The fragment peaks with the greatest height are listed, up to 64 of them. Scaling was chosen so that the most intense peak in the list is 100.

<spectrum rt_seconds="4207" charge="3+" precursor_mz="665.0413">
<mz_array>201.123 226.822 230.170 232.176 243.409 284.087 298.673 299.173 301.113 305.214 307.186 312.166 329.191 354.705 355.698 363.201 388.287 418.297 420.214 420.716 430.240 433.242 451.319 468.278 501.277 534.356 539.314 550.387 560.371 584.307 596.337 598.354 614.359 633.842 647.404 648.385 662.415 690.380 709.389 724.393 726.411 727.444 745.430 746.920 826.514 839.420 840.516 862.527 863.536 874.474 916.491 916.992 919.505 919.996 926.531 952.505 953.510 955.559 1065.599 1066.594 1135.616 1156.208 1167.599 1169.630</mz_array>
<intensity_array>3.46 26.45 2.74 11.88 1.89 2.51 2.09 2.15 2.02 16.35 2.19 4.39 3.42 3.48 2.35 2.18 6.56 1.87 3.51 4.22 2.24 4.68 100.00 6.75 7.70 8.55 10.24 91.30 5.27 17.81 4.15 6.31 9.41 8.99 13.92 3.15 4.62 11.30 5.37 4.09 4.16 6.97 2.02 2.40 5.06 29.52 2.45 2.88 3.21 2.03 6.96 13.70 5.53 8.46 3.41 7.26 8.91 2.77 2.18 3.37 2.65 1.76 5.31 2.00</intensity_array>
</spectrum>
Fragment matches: 299.173 (y6-NH3++) | 305.214 (intact tag) | 312.166 (y3-NH3) | 329.191 (y3) | 430.240 (y4) | 501.277 (y5) | 584.307 (b8++) | 614.359 (y6) | 633.842 (b9++) | 690.380 (b10++) | 727.444 (y7) | 745.430 (b4-H2O) | 746.920 (b11++) | 826.514 (y8) | 874.474 (b6-NH3) | 955.559 (y9) | 1167.599 (b8)
Potential peptides:
#1 (tmtpro)-RNTSGAFEVLLATPGR - 90%
PTMs: a TMTpro tag on the N-terminus
Molecular formula: C81[13C]7H146N24[15N]2O26
Monoisotopic mass: 1992.1077 Da
Precursor error: -2.8 ppm
Matched intensity: 19%
From protein: RNA helicase (Bd1370, Q6MN90)
Protein positions: 176-191
Species: Bdellovibrio bacteriovorus
Measured neutral mass: 1992.102 Da

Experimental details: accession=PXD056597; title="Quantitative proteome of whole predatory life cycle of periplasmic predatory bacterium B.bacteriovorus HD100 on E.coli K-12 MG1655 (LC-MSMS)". The analysed material came from Bdellovibrio bacteriovorus HD100. Sample details: strain: HD100 and K-12 MG1655; material: cell pellet; genotype: wild type; medium: Ca/HEPES buffer. Digested with trypsin. For these measurements the instrument was Orbitrap Fusion Lumos.